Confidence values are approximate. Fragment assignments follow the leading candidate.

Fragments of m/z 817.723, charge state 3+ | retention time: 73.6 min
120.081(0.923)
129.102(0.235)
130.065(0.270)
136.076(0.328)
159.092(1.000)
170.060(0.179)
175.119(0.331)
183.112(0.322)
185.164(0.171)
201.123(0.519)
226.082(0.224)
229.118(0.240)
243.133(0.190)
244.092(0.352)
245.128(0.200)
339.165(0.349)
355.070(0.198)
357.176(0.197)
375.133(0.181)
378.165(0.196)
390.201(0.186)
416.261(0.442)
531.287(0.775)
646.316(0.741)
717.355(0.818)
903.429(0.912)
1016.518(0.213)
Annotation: imm(F) 120.081, imm(W) 159.092, y1 175.119, a2 201.123, int NE-H2O 226.082, b2 229.118, int IE 243.133, int NE 244.092, b3-H2O 339.165, b3 357.176, int MNE 375.133, int EFI 390.201, y3 416.261, y4 531.287, y5 646.316, y6 717.355, y7 903.429, y8 1016.518
Match: EVQSEFIEVMNEIWAN[+0.9840]DQIR
How sure: 0.90
Runners-up: nothing close
Modified residues: deamidation on N16
Chemical formula: C107H163N27O37S
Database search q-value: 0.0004
Organism: Mus musculus
Measured neutral mass: 2450.147 Da
Order taken from the database: E1-V2, S4-E12, Q18-I19

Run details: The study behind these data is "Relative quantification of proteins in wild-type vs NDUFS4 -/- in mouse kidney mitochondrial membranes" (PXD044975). Species of origin: Mus musculus. Sample conditions: material: kidney mitochondrial membranes; genotype: Ndufs4 knockout (-/-); health: Leigh syndrome model; time: age 4-5 weeks. The protease used was trypsin. Data were collected with HCD fragmentation on Q Exactive HF.